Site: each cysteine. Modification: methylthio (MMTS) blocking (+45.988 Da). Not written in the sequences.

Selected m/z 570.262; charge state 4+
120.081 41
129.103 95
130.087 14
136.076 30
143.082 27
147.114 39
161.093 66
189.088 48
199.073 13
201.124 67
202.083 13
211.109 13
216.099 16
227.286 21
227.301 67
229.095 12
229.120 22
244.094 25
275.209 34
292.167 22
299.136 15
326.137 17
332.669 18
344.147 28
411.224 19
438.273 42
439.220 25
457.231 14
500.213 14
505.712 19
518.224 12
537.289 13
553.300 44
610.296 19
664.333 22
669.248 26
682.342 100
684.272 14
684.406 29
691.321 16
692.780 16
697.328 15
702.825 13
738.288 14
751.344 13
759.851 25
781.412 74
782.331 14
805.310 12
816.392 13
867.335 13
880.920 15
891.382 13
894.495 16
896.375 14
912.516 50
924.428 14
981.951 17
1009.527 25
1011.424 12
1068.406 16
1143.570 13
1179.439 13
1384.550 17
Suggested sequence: TSQNSELNNMQDLVEDYKK and a sodium ion in place of a proton (+21.982 Da), position not fixed by the fragments
Posterior probability: 90%
Lower-ranked matches: -
Protein: Keratin, type II cytoskeletal 2 epidermal (KRT2, P35908) | Position in protein: 248-266
Annotated peaks: 147.114 = y1, 275.209 = y2, 438.273 = y3, 553.300 = y4, 682.342 = y5, 781.412 = y6, 894.495 = y7, 1009.527 = y8, 880.920 = y14++, 924.428 = y15++, 697.328 = y17+++, 189.088 = b2, 518.224 = b5, 669.248 = b6, 782.331 = b7, 896.375 = b8, 1384.550 = b12, 129.103 = y1-H2O, 130.087 = y1-NH3, 664.333 = y5-H2O, 332.669 = y5-H2O++, 299.136 = b3-H2O, 500.213 = b5-H2O, 161.093 = a2, 201.124 = int DL-CO, 202.083 = int NS, 216.099 = int SQ, 229.095 = int NN, 229.120 = int DL, 244.094 = int QD, 292.167 = int YK, 326.137 = int VED-H2O, 344.147 = int VED, 457.231 = int DLVE, 136.076 = imm(Y)

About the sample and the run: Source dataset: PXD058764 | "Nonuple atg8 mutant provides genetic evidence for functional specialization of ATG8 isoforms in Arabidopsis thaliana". Taxonomy: Arabidopsis thaliana. Sample details: strain: Col-0; material: seedlings, 7-day-old; extract: streptavidin pull-down of biotinylated proteins, on-bead trypsin digest. The protease here was trypsin. The instrument was Orbitrap Exploris 480, and the fragmentation method was HCD.